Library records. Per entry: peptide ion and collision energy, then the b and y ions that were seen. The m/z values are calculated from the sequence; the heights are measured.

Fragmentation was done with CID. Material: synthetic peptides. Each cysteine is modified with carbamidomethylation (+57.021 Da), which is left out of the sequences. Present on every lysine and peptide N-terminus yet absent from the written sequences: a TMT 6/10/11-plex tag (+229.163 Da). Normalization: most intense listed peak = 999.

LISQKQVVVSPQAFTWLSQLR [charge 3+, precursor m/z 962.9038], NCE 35
343.254 [160] b1
416.262 [20] y3
452.256 [10] y7++
456.338 [70] b2
503.294 [140] y4
514.847 [50] b5++
525.790 [30] y8++
561.309 [20] y9++
578.876 [509] b6++
616.378 [110] y5
625.338 [40] y10++
628.411 [609] b7++
671.429 [20] b4
673.864 [90] y11++
677.945 [879] b8++
717.380 [110] y12++
727.479 [859] b9++
766.915 [20] y13++
770.995 [999] b10++
802.457 [180] y6
816.449 [50] y14++
819.521 [30] b11++
865.983 [40] y15++
883.551 [150] b12++
903.505 [140] y7
919.069 [310] b13++
930.012 [140] y16++
992.603 [50] b14++
1028.687 [20] b5
1043.127 [90] b15++
1050.573 [140] y8
1108.641 [50] y17++
1121.610 [90] y9
1136.167 [40] b16++
1156.745 [30] b6
1172.671 [60] y18++
1192.709 [40] b17++
1216.187 [100] y19++
1236.225 [20] b18++
1249.669 [70] y10
1255.814 [50] b7
1272.729 [230] y20++
1300.254 [100] b19++
1346.722 [679] y11
1354.882 [50] b8
1356.796 [90] b20++
1433.754 [430] y12
1453.951 [100] b9
1532.822 [330] y13
1540.983 [150] b10
1631.890 [220] y14
1730.959 [30] y15
1859.017 [20] y16

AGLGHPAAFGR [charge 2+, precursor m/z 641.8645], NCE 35
232.140 [20] y2
301.207 [160] b1
333.200 [90] b5++
358.229 [160] b2
379.209 [70] y3
381.727 [50] b6++
417.245 [190] b7++
450.246 [60] y4
452.764 [400] b8++
463.254 [30] y9++
471.313 [310] b3
491.764 [40] y10++
521.283 [50] y5
526.298 [190] b9++
528.334 [400] b4
554.809 [130] b10++
618.336 [999] y6
665.393 [629] b5
755.395 [150] y7
762.446 [40] b6
812.416 [400] y8
833.483 [100] b7
904.520 [80] b8
925.500 [90] y9
982.522 [280] y10
1051.589 [50] b9
1108.610 [150] b10

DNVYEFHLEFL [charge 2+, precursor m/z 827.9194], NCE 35
345.197 [20] b1
521.297 [10] y4
549.269 [20] y8++
558.308 [30] b3
567.775 [390] b7++
624.317 [260] b8++
658.356 [40] y5
688.838 [999] b9++
721.372 [40] b4
762.372 [569] b10++
805.424 [40] y6
850.414 [150] b5
997.483 [210] b6
1134.542 [60] b7
1247.626 [10] b8

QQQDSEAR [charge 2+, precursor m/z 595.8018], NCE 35
175.119 [30] y1
246.156 [460] y2
358.229 [90] b1
375.199 [30] y3
462.231 [819] y4
486.287 [70] b2
577.258 [70] y5
614.346 [70] b3
705.316 [30] y6
729.373 [999] b4
816.405 [110] b5
833.375 [110] y7
945.448 [669] b6
1016.485 [150] b7

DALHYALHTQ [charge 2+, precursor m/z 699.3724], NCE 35
248.124 [60] y2
345.197 [160] b1
366.687 [280] y6++
385.183 [200] y3
415.224 [150] b5++
416.234 [90] b2
450.742 [519] b6++
498.267 [80] y4
507.285 [320] b7++
529.318 [200] b3
569.304 [130] y5
575.814 [779] b8++
626.338 [470] b9++
666.377 [350] b4
732.367 [100] y6
829.441 [330] b5
869.426 [90] y7
900.478 [589] b6
982.510 [20] y8
1013.562 [999] b7
1053.548 [60] y9
1150.621 [70] b8

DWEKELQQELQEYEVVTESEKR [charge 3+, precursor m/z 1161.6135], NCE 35
345.197 [118] b1
374.729 [59] y4++
489.775 [29] y6++
509.292 [59] b4++
531.276 [29] b2
532.377 [294] y2
539.309 [29] y7++
573.813 [118] b5++
588.843 [176] y8++
630.355 [118] b6++
653.364 [29] y9++
660.319 [176] b3
661.419 [88] y3
694.385 [264] b7++
734.896 [264] y10++
748.451 [323] y4
758.414 [323] b8++
799.417 [88] y11++
822.935 [734] b9++
863.446 [88] y12++
877.494 [118] y5
879.477 [500] b10++
919.989 [352] y13++
943.507 [617] b11++
978.542 [558] y6
984.510 [118] y14++
1008.028 [999] b12++
1017.577 [264] b4
1048.539 [235] y15++
1077.610 [617] y7
1089.560 [470] b13++
1112.568 [88] y16++
1146.620 [206] b5
1176.679 [294] y8
1203.615 [411] b15++
1233.632 [118] y18++
1253.149 [118] b16++
1259.704 [176] b6
1303.673 [29] b17++
1305.721 [294] y9
1368.194 [88] b18++
1387.762 [235] b7
1412.261 [323] y19++
1468.785 [441] y10
1476.232 [147] b20++
1515.821 [118] b8
1569.822 [176] y21++
1597.827 [206] y11
1644.863 [147] b9
1654.861 [617] b21++
1725.886 [118] y12
1757.947 [118] b10
1838.970 [118] y13